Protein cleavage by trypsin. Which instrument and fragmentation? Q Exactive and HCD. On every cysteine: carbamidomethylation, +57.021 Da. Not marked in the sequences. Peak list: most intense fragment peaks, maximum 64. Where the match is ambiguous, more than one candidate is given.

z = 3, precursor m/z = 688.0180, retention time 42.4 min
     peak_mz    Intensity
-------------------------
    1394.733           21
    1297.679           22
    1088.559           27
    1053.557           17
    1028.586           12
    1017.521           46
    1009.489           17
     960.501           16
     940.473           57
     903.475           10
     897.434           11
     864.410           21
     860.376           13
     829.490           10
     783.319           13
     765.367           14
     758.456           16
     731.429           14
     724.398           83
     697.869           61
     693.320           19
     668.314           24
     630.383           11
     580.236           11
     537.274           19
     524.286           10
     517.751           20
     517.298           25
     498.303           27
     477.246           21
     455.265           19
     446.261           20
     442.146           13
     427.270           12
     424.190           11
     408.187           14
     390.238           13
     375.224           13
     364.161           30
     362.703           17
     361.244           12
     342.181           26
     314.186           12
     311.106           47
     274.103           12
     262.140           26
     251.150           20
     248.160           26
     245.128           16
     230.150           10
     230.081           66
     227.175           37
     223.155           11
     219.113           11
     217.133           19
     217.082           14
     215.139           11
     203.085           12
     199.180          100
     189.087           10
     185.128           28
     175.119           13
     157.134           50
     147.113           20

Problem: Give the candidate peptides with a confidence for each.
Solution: LIYM(+15.99)MPPFISEPEHITK
Posterior probability: 90%
Next best: LIYMM(+15.99)PPFISEPEHITK 10%
Positional isomers that this scan does not fully resolve.

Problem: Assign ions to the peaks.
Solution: 147.113 = y1 | 189.087 = int. SE-CO | 199.180 = a2 | 215.139 = int. IT | 217.082 = int. SE | 217.133 = int. PF-CO | 223.155 = int. HI-CO | 227.175 = b2 | 230.150 = y2-H2O | 245.128 = int. PF | 248.160 = y2 | 251.150 = int. HI | 311.106 = int. YM(+15.99) | 342.181 = int. PPF | 361.244 = y3 | 362.703 = y6^2+ | 364.161 = int. PEH | 390.238 = b3 | 424.190 = int. IYM(+15.99) | 442.146 = int. YM(+15.99)M | 455.265 = int. PPFI | 477.246 = int. PEHI | 498.303 = y4 | 537.274 = b4 | 668.314 = b5 | 697.869 = y12^2+ | 724.398 = y6 | 765.367 = b6 | 940.473 = y8 | 1009.489 = b8 | 1053.557 = y9 | 1297.679 = y11 | 1394.733 = y12

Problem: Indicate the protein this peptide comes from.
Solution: Adenosylmethionine-8-amino-7-oxononanoate aminotransferase (bioA, B6ESC8), residues 397 to 413.

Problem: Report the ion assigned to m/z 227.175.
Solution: The peak at m/z 227.175 belongs to b2, i.e. the first 2 residues (LI), charge 1+.

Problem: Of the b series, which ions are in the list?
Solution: b2, b3, b4, b5, b6 and b8.